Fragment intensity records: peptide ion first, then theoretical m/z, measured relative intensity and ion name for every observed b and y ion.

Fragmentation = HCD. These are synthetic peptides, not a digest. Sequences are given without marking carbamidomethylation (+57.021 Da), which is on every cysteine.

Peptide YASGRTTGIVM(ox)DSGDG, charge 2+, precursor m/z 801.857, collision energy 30
> {1439.643, 20} <y15>
> {1412.647, 30} <b14>
> {1368.606, 150} <y14>
> {1355.626, 40} <b13>
> {1281.574, 40} <y13>
> {1268.594, 150} <b12>
> {1153.567, 340} <b11>
> {1006.532, 1000} <b10>
> {907.463, 990} <b9>
> {866.356, 30} <y9>
> {794.379, 160} <b8>
> {764.341, 40} <b15++>
> {737.358, 170} <b7>
> {706.827, 20} <b14++>
> {696.250, 210} <y7>
> {684.807, 40} <y14++>
> {678.317, 50} <b13++>
> {636.310, 70} <b6>
> {634.801, 110} <b12++>
> {597.182, 330} <y6>
> {577.287, 80} <b11++>
> {535.262, 110} <b5>
> {503.769, 80} <b10++>
> {454.235, 50} <b9++>
> {450.147, 170} <y5>
> {335.120, 140} <y4>
> {322.140, 40} <b3>
> {248.088, 110} <y3>
> {235.108, 270} <b2>
> {191.066, 170} <y2>

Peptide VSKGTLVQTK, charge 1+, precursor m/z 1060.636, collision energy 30
> {961.568, 180} <y9>
> {914.531, 440} <b9>
> {874.536, 420} <y8>
> {813.483, 610} <b8>
> {746.441, 610} <y7>
> {689.419, 190} <y6>
> {685.424, 1000} <b7>
> {588.372, 400} <y5>
> {586.356, 980} <b6>
> {475.287, 860} <y4>
> {473.272, 290} <b5>
> {376.219, 480} <y3>
> {315.203, 100} <b3>
> {248.160, 170} <y2>

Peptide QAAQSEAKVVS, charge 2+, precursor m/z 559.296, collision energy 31
> {989.526, 51} <y10>
> {918.489, 103} <y9>
> {913.474, 77} <b9>
> {847.452, 51} <y8>
> {814.405, 77} <b8>
> {719.393, 128} <y7>
> {632.361, 51} <y6>
> {506.775, 51} <b10++>
> {503.319, 51} <y5>
> {495.267, 26} <y10++>
> {457.241, 154} <b9++>
> {424.230, 77} <y8++>
> {399.199, 77} <b4>
> {271.140, 128} <b3>
> {205.118, 128} <y2>
> {200.103, 231} <b2>
> {106.050, 1000} <y1>

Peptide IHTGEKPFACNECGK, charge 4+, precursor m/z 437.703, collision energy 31
> {767.281, 20} <y6>
> {666.357, 90} <b6>
> {628.298, 70} <b11++>
> {607.250, 230} <y5>
> {571.277, 120} <b10++>
> {538.262, 180} <b5>
> {534.566, 20} <b14+++>
> {493.208, 220} <y4>
> {491.261, 430} <b9++>
> {455.743, 570} <b8++>
> {409.219, 70} <b4>
> {382.208, 20} <b7++>
> {364.165, 750} <y3>
> {352.198, 180} <b3>
> {251.150, 1000} <b2>
> {204.134, 560} <y2>
> {182.586, 10} <y3++>
> {147.113, 270} <y1>